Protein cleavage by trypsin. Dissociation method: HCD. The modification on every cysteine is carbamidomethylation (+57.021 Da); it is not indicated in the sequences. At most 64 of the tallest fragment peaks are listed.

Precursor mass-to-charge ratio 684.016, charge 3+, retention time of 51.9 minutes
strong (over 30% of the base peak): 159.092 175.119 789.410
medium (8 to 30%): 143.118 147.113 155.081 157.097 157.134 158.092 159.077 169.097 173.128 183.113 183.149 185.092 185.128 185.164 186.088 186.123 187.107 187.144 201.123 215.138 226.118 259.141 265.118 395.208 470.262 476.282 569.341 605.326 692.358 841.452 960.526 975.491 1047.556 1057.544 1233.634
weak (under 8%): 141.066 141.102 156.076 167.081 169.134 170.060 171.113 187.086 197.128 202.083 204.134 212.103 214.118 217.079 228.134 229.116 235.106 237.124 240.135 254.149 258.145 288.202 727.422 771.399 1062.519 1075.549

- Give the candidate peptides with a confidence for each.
  ALRLDTGNFSWPSETVTR [very high]

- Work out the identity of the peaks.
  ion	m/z
internal TG-H2O	141.07
internal PS-CO	157.10
a2	157.13
y1-NH3	158.09
internal TG	159.08
immonium W	159.09
internal PS-H2O	167.08
internal TV-CO	173.13
y1	175.12
internal TV-H2O	183.11
internal PS	185.09
b2	185.13
internal TV	201.12
internal FS	235.11
y2-NH3	259.14
y7++	395.21
y4	476.28
b5	569.34
y5	605.33
y6	692.36
y7-H2O	771.40
y7	789.41
b8	841.45
y8	975.49
a10	1047.56
b10-H2O	1057.54
y9	1062.52
b10	1075.55

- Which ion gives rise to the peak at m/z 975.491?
  For m/z 975.491, the assignment is y8: the last 8 residues (WPSETVTR), charge 1+.

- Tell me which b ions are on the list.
  b2, b5, b8 and b10.

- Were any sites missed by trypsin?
  The number of missed sites is 1: after R3.

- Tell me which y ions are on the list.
  y1, y4, y5, y6, y7, y8 and y9.